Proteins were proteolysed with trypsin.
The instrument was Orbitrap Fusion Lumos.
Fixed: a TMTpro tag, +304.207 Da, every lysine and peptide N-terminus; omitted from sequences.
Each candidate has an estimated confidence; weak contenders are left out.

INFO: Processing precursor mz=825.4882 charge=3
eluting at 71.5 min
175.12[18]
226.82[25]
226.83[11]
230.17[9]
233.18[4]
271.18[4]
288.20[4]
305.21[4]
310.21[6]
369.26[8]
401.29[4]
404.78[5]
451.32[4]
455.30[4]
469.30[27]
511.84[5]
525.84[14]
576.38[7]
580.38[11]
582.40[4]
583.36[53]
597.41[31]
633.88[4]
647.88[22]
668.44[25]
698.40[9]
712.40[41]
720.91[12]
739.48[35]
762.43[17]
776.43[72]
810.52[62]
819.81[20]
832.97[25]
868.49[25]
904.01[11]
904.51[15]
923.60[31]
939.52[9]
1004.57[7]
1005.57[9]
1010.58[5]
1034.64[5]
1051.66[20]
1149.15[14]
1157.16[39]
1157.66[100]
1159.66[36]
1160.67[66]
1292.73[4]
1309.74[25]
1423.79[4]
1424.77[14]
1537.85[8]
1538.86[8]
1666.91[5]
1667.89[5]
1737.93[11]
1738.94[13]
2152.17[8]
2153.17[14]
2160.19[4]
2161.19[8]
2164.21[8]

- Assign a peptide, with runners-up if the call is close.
  KAEIDEEQLAAAPVIIR (confidence 0.99)

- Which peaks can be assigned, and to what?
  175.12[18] y1
226.82[25] ?
226.83[11] ?
230.17[9] ?
233.18[4] ?
271.18[4] y2-NH3
288.20[4] y2
305.21[4] tag ion
310.21[6] internal PVI
369.26[8] b1++
401.29[4] y3
404.78[5] b2++
451.32[4] ?
455.30[4] ?
469.30[27] b3++
511.84[5] ?
525.84[14] b4++
576.38[7] ?
580.38[11] y5-NH3
582.40[4] ?
583.36[53] b5++
597.41[31] y5
633.88[4] ?
647.88[22] b6++
668.44[25] y6
698.40[9] ?
712.40[41] b7++
720.91[12] ?
739.48[35] y7
762.43[17] ?
776.43[72] b8++
810.52[62] y8
819.81[20] p-NH3+++
832.97[25] b9++
868.49[25] b10++
904.01[11] b11++
904.51[15] b11++ isotope
923.60[31] y9
939.52[9] b12++
1004.57[7] ?
1005.57[9] ?
1010.58[5] ?
1034.64[5] y10-NH3
1051.66[20] y10
1149.15[14] ?
1157.16[39] ?
1157.66[100] ?
1159.66[36] ?
1160.67[66] ?
1292.73[4] ?
1309.74[25] y12
1423.79[4] b7
1424.77[14] y13
1537.85[8] y14
1538.86[8] y14 isotope
1666.91[5] y15
1667.89[5] ?
1737.93[11] y16
1738.94[13] y16 isotope
2152.17[8] ?
2153.17[14] ?
2160.19[4] ?
2161.19[8] ?
2164.21[8] ?

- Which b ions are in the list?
  b1, b2, b3, b4, b5, b6, b7, b8, b9, b10, b11 and b12.

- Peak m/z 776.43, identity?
  The identity of the m/z 776.43 peak is b8++: the first 8 residues (KAEIDEEQ), charge 2+.

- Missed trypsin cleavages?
  missed=1; after K1.